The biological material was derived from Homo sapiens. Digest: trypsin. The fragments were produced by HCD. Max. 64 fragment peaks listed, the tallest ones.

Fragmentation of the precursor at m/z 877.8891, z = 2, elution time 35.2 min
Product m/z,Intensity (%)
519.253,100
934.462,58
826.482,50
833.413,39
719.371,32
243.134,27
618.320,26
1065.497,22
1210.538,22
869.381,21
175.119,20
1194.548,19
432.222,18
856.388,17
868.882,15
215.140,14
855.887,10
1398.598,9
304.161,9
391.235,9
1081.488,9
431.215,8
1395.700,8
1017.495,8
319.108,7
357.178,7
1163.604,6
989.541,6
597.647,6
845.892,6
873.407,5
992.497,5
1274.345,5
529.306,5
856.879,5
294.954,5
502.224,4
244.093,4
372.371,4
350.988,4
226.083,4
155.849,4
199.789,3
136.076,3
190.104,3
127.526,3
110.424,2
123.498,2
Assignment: IENGM[+15.9949]EMTNTVSQER (prob. 0.90) or IENGMEM[+15.9949]TNTVSQER (prob. 0.10)
The doubt is over which residue is modified.
Modified residues: oxidation on M5; Theoretical neutral mass: 1753.7611 Da; Share of listed intensity explained: 68%; Cleavages seen: 12 of 14; Source protein: AT-rich interactive domain-containing protein 4A (ARID4A, P29374); Protein positions: 871-885
Peak identities for the first candidate: 175.119: y1 | 304.161: y2 | 432.222: y3 | 519.253: y4 | 618.320: y5 | 719.371: y6 | 833.413: y7 | 934.462: y8 | 1065.497: y9 | 1194.548: y10 | 1398.598: y12 | 243.134: b2 | 357.178: b3 | 502.224: y4-17 | 215.140: a2 | 845.892: precursor-64(2+) | 868.882: precursor-18(2+) | 869.381: precursor-17(2+) | 226.083: EN-18 internal | 244.093: EN internal | 319.108: NGM[+15.9949] internal